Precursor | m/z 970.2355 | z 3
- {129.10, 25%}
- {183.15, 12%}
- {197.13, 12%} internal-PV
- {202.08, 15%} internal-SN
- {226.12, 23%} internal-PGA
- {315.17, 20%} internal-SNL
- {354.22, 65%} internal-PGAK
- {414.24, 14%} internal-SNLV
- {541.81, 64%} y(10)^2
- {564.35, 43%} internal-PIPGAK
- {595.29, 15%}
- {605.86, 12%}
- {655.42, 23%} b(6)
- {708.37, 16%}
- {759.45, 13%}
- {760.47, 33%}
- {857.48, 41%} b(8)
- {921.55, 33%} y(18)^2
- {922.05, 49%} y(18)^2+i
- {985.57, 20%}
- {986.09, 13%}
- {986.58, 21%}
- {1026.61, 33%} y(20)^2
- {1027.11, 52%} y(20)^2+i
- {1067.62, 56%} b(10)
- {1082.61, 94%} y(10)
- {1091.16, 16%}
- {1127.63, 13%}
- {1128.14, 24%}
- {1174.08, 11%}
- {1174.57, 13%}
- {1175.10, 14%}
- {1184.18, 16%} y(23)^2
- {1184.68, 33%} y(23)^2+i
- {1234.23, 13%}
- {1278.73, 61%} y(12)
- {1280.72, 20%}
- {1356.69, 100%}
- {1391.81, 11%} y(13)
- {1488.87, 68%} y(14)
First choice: KSNLVISDPIPGAKPLPVPPELAPFVGR - 90%
Formula: C136H222N34O36 | Source protein: BAR/IMD domain-containing adapter protein 2 (BAIAP2, Q9UQB8) | Neutral mass: 2907.685 Da | Stretches of unproven order: K1-V5, S7-D8, P9-I10, P11-K14, P17-V18, P19-R28

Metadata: The sample was prepared from Homo sapiens. Frag. method: HCD.